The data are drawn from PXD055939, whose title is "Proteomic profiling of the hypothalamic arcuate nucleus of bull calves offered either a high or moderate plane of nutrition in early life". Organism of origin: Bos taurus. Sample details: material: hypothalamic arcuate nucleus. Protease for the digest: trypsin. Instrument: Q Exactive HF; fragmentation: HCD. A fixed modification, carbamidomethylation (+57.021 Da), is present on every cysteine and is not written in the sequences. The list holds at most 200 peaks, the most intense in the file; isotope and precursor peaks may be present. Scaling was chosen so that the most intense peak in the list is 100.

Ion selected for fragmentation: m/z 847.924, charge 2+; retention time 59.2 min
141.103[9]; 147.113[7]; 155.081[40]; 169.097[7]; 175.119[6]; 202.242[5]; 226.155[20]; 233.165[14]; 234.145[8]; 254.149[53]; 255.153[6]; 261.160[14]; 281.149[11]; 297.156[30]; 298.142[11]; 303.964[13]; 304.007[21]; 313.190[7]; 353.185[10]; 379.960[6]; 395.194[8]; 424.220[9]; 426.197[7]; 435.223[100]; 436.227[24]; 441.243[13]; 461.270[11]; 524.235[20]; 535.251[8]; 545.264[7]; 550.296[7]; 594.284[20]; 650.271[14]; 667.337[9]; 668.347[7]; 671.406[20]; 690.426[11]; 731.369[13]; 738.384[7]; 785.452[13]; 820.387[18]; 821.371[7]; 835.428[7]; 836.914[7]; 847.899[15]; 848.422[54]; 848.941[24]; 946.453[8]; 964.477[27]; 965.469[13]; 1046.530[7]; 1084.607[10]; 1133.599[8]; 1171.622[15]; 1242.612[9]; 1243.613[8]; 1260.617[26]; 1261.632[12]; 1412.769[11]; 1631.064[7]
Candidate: QLAGAPEPAEPAQPGVY
Assignment confidence: 90%
Could also be: none close
Mods: none | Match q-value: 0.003 | Protein match: Vasopressin-neurophysin 2-copeptin (AVP, P01180) | Location: 150-166
Ion assignments: int(PGV) 254.149; int(PGV) 13C 255.153; y2 281.149; int(PAQ) 297.156; int(APEP) 395.194; b5-NH3 424.220; int(EPAQ) 426.197; y4 435.223; y4 13C 436.227; b5 441.243; int(PEPAE) 524.235; int(PAQPGV) 550.296; int(PAEPAQ) 594.284; b7 667.337; y7 731.369; b9 835.428; b10-H2O 946.453; b10 964.477; b13-H2O 1242.612; b13-H2O 13C 1243.613; b13 1260.617